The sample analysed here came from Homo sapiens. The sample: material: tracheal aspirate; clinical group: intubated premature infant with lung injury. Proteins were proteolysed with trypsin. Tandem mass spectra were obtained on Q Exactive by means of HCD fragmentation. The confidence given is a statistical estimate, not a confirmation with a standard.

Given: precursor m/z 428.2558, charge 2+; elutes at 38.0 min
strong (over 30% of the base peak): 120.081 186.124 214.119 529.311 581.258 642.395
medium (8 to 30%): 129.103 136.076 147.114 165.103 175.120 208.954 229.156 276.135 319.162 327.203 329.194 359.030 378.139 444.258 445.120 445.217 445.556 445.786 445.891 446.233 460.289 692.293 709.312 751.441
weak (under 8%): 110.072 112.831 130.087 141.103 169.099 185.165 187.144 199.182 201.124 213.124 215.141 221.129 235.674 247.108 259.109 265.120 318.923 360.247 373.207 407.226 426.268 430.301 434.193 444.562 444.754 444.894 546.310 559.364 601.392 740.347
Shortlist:
1) NVITVGPR - strong, 85%
Elemental formula: C37H66N12O11
Calculated monoisotopic mass: 854.4974 Da
Precursor mass error: -0.4 ppm
Matched intensity: 35%
Protein: Catalase (CAT, P04040)
Organism: Homo sapiens
Cleavage: one end was not made by the enzyme
Stretches of unproven order: N1-V2, T4-V5, G6-P7
Fragment matches: {"y1": 175.120, "a2": 186.124, "b2": 214.119, "b3": 327.203, "y3": 329.194, "y5": 529.311, "y6": 642.395}